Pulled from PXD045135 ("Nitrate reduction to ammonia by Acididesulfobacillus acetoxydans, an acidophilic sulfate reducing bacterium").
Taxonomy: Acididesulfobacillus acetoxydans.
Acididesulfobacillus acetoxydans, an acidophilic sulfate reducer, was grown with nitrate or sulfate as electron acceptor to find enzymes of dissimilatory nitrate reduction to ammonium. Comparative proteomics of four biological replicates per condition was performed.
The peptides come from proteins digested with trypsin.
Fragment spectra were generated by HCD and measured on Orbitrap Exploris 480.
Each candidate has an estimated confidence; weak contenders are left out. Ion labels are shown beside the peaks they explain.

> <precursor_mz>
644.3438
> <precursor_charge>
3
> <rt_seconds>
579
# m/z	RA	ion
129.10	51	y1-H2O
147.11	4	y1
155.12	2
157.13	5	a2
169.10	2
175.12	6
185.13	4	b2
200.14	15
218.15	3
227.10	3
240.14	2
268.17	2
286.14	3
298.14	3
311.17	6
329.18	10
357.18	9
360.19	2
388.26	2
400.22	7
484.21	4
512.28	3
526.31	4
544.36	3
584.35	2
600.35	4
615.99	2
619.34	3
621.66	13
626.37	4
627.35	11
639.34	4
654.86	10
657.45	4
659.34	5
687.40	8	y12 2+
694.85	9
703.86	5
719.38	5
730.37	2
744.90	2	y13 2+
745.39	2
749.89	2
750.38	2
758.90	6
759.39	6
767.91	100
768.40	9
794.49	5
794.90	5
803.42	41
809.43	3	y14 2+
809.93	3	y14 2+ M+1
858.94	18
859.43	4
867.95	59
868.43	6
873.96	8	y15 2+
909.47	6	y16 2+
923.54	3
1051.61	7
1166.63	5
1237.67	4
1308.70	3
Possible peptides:
- LAEEDPTIRVSKNTETK (0.90)
Elemental formula: C81H139N23O31 | Mass error: +4.6 ppm | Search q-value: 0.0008 | Precursor neutral mass: 1930.010 Da
Another precursor seems to contribute: AKEAPEAADQEHLRGLAK, 3+, precursor 645.34. Ions: 200.14 = b2; 218.15 = y2; 329.18 = b3; 388.26 = y4; 400.22 = b4; 544.36 = y5; 657.45 = y6; 768.40 = b8; 923.54 = y8; 1051.61 = y9